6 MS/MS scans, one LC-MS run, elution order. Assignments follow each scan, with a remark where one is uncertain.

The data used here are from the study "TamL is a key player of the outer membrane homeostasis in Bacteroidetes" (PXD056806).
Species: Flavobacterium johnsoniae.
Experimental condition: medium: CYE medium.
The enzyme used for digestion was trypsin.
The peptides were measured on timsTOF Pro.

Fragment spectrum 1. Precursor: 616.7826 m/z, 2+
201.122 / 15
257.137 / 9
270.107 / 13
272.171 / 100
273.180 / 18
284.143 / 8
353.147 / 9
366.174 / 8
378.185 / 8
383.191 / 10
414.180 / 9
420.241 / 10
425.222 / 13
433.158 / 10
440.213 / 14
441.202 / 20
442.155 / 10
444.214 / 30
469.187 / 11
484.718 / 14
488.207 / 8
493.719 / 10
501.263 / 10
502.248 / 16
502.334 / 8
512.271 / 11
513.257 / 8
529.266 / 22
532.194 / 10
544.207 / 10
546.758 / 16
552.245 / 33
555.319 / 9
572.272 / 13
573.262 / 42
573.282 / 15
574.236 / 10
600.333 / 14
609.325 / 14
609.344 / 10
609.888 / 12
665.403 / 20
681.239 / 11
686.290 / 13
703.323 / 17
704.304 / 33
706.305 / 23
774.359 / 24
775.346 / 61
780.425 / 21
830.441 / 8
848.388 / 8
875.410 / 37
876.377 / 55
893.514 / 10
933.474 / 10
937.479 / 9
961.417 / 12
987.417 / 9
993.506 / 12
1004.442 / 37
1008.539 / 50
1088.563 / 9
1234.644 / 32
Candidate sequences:
- DLQTAMQ(+0.98)GDPR: 0.98
Calculated mass: 1231.5503 Da; Cleavages seen: 7 of 10; From protein: Starch-binding associating with outer membrane (SAMN05444388_101373, A0A1M5GES7); Location: 337-347; Species: Flavobacterium johnsoniae
Matched peaks: 272.171 is y2, 444.214 is y4, 573.262 is y5, 704.304 is y6, 775.346 is y7, 876.377 is y8, 1004.442 is y9, 529.266 is b5, 686.290 is y6-H2O, 987.417 is y9-NH3, 493.719 is y9-H2O(2+), 440.213 is b4-H2O, 441.202 is b4-NH3, 201.122 is a2, 501.263 is a5, 270.107 is internal GDP

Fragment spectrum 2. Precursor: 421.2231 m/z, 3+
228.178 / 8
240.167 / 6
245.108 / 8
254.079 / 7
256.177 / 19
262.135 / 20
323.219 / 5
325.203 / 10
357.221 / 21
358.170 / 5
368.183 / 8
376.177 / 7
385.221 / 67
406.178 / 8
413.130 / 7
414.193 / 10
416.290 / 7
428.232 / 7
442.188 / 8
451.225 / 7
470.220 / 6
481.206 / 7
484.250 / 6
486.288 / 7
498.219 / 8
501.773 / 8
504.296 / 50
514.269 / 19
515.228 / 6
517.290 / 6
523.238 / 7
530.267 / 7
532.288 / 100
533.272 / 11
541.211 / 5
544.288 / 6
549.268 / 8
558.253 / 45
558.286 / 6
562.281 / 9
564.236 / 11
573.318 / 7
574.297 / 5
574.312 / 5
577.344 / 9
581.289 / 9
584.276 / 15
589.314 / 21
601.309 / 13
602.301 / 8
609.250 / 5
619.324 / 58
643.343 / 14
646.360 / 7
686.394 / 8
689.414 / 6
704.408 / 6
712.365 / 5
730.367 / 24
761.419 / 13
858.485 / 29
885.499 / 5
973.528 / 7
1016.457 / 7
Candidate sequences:
- RVEFSIT(-18.01)ANDK: 0.75
- RVEFSITAND(-18.01)K: 0.10
Matched peaks (first sequence): 262.135 is y2, 376.177 is y3, 530.267 is y5, 643.343 is y6, 730.367 is y7, 256.177 is b2, 385.221 is b3, 532.288 is b4, 619.324 is b5, 558.286 is b10(2+), 358.170 is y3-H2O, 712.365 is y7-H2O, 514.269 is b4-H2O, 601.309 is b5-H2O, 602.301 is b5-NH3, 549.268 is b10-H2O(2+), 228.178 is a2, 357.221 is a3, 504.296 is a4

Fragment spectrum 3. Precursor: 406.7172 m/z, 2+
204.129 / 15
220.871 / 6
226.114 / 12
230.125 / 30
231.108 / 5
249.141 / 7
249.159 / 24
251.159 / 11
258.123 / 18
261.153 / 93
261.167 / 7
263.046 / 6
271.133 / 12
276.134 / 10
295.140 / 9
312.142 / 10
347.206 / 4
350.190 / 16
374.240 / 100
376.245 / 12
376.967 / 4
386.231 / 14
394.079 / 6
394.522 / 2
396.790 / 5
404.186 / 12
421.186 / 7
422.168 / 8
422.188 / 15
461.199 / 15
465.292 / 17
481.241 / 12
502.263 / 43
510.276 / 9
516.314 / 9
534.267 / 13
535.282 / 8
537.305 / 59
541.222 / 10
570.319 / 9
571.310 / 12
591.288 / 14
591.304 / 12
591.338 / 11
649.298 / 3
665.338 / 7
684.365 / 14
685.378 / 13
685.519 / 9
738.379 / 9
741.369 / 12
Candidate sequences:
- QFYLGGK: 0.98
Calculated mass: 811.4228 Da; Cleavages seen: 4 of 6; From protein: Porin (SAMN05444388_101124, A0A1M5FVJ1); Location: 399-405; Species: Flavobacterium johnsoniae
Matched peaks: 261.153 is y3, 374.240 is y4, 537.305 is y5, 684.365 is y6, 276.134 is b2, 258.123 is b2-H2O, 421.186 is b3-H2O, 422.168 is b3-NH3, 534.267 is b4-H2O, 591.288 is b5-H2O, 649.298 is b6-NH3, 481.241 is internal FYLG

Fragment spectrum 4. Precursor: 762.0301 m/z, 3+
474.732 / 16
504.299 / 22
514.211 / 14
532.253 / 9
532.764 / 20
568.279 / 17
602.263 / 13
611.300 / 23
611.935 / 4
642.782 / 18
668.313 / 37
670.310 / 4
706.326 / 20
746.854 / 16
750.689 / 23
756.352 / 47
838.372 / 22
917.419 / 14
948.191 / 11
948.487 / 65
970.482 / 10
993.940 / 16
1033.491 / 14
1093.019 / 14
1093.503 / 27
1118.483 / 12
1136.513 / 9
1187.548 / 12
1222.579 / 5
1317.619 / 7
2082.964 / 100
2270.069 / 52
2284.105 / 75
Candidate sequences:
- VTVDDTNKN(+0.98)FSNPSDFNLQK: 0.25
- VTVDDTN(+0.98)KNFSNPSDFNLQK: 0.20
- VTVDDTNKNFSN(+0.98)PSDFNLQK: 0.05
Matched peaks (first sequence): 948.487 is y8, 706.326 is y12(2+), 1093.019 is y19(2+), 1222.579 is b11, 1033.491 is y18-H2O(2+), 1118.483 is b10-NH3, 756.352 is precursor-NH3(3+)

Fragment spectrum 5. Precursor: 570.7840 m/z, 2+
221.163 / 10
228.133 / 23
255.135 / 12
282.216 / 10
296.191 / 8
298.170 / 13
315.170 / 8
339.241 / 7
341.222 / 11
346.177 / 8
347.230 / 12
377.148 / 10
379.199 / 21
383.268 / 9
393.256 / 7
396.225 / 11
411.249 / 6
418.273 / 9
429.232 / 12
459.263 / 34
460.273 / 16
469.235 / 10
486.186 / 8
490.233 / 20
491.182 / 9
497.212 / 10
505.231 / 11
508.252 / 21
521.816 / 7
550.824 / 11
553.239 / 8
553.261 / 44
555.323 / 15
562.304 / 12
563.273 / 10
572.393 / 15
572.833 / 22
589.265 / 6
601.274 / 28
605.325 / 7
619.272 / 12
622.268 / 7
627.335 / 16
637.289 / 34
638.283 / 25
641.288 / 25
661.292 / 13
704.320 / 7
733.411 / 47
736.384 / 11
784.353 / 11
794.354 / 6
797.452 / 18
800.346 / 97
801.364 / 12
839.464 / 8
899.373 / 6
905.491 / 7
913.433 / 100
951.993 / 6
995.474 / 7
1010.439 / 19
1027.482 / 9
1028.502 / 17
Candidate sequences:
- LNLYEEMTK: 0.99
Calculated mass: 1139.5533 Da; Cleavages seen: 6 of 8; From protein: 3-methyl-2-oxobutanoate hydroxymethyltransferase (panB, A5FAQ5); Location: 243-251; Species: Flavobacterium johnsoniae
Matched peaks: 379.199 is y3, 508.252 is y4, 637.289 is y5, 800.346 is y6, 913.433 is y7, 1027.482 is y8, 228.133 is b2, 341.222 is b3, 490.233 is y4-H2O, 619.272 is y5-H2O, 1010.439 is y8-NH3, 505.231 is y8-H2O(2+), 491.182 is internal EEMT

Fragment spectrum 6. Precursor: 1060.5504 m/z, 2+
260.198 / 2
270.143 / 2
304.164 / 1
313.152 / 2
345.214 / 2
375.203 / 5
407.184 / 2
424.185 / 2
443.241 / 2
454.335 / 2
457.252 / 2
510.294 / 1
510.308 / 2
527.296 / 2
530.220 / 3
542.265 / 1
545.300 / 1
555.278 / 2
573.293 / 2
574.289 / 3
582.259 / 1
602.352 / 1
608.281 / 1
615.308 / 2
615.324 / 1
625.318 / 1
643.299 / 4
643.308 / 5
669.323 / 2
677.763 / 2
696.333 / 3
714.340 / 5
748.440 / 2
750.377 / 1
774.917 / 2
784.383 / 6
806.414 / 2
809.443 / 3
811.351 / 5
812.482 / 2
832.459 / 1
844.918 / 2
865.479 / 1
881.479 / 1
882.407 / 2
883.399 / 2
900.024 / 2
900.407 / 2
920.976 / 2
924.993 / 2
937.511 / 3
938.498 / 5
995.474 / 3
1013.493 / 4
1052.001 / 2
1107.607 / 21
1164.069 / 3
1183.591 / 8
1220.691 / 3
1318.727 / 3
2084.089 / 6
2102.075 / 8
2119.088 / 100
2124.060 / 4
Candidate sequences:
- EAGTGNIADAIGLGAAIDYVTK: 0.90
Calculated mass: 2119.0797 Da; Cleavages seen: 10 of 21
Matched peaks: 510.294 is y4, 625.318 is y5, 809.443 is y7, 937.511 is y9, 1107.607 is y11, 1220.691 is y12, 881.479 is y18(2+), 530.220 is b6, 643.308 is b7, 714.340 is b8, 900.407 is b10, 1013.493 is b11, 1183.591 is b13, 608.281 is y5-NH3, 545.300 is y11-H2O(2+), 696.333 is b8-H2O, 811.351 is b9-H2O, 882.407 is b10-H2O, 995.474 is b11-H2O, 615.308 is a7